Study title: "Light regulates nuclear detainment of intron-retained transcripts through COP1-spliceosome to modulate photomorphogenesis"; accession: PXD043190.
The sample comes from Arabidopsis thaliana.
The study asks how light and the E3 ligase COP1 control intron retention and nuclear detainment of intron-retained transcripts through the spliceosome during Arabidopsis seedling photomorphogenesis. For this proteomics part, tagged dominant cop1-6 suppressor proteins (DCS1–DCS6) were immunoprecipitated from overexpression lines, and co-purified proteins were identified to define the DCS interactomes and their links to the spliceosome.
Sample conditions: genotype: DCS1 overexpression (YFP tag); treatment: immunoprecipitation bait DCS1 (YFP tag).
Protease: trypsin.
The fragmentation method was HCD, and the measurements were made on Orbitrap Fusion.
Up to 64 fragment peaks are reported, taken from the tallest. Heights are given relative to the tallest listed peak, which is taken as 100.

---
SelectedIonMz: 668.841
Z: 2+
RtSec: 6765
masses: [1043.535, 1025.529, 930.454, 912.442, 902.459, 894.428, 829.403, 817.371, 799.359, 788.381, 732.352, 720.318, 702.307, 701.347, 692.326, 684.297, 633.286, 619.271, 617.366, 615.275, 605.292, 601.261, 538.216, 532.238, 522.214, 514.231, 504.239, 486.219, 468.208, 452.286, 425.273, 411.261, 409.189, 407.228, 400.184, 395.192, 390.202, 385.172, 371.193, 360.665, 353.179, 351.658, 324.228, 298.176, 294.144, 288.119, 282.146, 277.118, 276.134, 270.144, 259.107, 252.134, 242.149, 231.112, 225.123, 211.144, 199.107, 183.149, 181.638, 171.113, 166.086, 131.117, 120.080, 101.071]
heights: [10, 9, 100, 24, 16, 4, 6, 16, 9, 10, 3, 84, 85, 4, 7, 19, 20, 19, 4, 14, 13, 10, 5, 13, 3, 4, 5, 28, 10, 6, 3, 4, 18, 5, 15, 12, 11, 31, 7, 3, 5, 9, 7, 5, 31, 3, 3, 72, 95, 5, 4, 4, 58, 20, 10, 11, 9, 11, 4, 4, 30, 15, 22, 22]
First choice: TPTADFSPILQF, 98%
Elemental formula: C63H93N13O19 | Calculated monoisotopic mass: 1335.6711 Da | Explained intensity: 83% | Bonds covered: 9 of 11 | Measured neutral mass: 1335.667 Da | Order not fixed by the main ion series: T1-P2, T3-A4
Assigned peaks: 101.07 immonium Q, 120.08 immonium F, 166.09 y1, 171.11 a2, 183.15 int PI-CO, 199.11 b2, 211.14 int PI, 242.15 int LQ, 252.13 int PTA-H2O, 270.14 int PTA, 276.13 y2-H2O, 277.12 y2-NH3, 282.15 b3-H2O, 288.12 int TAD, 294.14 y2, 298.18 int SPI, 324.23 int PIL, 353.18 b4-H2O, 371.19 b4, 385.17 int PTAD, 390.20 y3-NH3, 407.23 y3, 411.26 int SPIL, 452.29 int PILQ, 468.21 b5-H2O, 486.22 b5, 532.24 int PTADF, 605.29 a6, 615.28 b6-H2O, 617.37 y5, 619.27 int PTADFS, 633.29 b6, 692.33 a7, 702.31 b7-H2O, 720.32 b7, 799.36 b8-H2O, 817.37 b8, 902.46 a9, 912.44 b9-H2O, 930.45 b9, 1025.53 b10-H2O, 1043.54 b10